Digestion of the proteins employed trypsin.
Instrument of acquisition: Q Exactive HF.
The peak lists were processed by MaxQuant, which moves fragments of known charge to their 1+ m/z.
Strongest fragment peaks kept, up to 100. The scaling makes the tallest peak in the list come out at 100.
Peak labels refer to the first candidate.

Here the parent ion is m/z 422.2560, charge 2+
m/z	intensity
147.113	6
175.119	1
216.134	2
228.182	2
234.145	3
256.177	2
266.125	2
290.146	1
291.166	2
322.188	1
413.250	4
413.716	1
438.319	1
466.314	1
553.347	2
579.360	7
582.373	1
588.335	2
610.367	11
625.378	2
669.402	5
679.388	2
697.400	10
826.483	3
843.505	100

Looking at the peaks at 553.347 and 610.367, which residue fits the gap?
Spacing 57.020 -> glycine (G), residue mass 57.021.

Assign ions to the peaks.
147.11 y1, 216.13 y2-H2O, 228.18 a2, 234.15 y2, 256.18 b2, 291.17 y3, 413.25 p-H2O^2, 438.32 a4, 466.31 b4, 553.35 b5, 582.37 a6, 588.34 y6, 610.37 b6, 669.40 a7, 679.39 b7-H2O, 697.40 b7, 843.51 p

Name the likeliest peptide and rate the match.
RVPLSGSK
P(correct): 99%
Next best: n/a

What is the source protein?
DNA-directed RNA polymerase I subunit RPA34 (Polr1g, Q76KJ5), residues 60 to 67.